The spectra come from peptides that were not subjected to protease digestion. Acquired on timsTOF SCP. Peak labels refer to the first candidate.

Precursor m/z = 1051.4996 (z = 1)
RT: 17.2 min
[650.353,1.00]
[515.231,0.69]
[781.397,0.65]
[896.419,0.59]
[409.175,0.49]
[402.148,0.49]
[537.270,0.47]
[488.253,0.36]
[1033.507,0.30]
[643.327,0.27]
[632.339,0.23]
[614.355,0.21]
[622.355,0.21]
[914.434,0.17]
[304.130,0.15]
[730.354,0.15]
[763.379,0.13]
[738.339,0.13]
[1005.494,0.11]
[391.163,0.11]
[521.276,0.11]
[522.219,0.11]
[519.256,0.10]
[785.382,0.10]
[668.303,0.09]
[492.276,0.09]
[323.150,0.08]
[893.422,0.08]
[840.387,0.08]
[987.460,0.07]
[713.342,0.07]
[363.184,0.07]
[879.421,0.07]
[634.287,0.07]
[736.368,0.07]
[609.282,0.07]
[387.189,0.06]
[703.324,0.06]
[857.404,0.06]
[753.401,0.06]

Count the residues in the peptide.
9 amino acid residues.

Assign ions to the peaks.
- b6, 650.353
- y4, 515.231
- b7, 781.397
- b8, 896.419
- b4, 409.175
- y3, 402.148
- b5, 537.270
- internal KIMD, 488.253
- y5, 643.327
- b6-H2O, 632.339
- a6, 622.355
- y6, 730.354
- b7-H2O, 763.379
- b4-H2O, 391.163
- b5-H2O, 519.256
- y7, 893.422
- y6-NH3, 713.342
- a7, 753.401

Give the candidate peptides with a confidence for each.
GTYSKIMDH
Estimated probability: 99%

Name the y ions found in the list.
y3, y4, y5, y6 and y7.

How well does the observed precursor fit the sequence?
Calculation gives m/z 1051.4877, hence an error of +11.3 ppm.

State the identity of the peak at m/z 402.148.
Identity of m/z 402.148: y3 - the last 3 residues (MDH), charge 1+.

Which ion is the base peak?
mz=650.353; ion=b6; description=the first 6 residues (GTYSKI), charge 1+